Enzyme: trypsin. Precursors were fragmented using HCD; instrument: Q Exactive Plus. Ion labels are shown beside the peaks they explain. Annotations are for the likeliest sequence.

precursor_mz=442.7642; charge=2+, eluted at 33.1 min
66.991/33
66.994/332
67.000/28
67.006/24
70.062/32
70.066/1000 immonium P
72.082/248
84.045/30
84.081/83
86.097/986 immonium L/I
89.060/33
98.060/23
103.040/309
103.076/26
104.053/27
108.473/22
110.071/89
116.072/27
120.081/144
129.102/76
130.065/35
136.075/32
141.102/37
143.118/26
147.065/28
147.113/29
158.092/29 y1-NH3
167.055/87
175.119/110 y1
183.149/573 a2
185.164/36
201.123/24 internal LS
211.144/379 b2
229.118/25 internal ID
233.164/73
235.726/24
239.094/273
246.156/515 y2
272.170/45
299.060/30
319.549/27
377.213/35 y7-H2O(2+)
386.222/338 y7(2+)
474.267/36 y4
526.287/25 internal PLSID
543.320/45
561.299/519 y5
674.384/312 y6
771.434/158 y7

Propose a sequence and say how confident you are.
LPLSIDAR
Match confidence: 0.99
Close rivals: nothing close

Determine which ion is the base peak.
m/z 70.066 is labelled immonium P, which refers to the immonium ion of proline.

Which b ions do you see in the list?
b2.

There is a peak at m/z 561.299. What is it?
At m/z 561.299: y5, corresponding to the last 5 residues (SIDAR), charge 1+.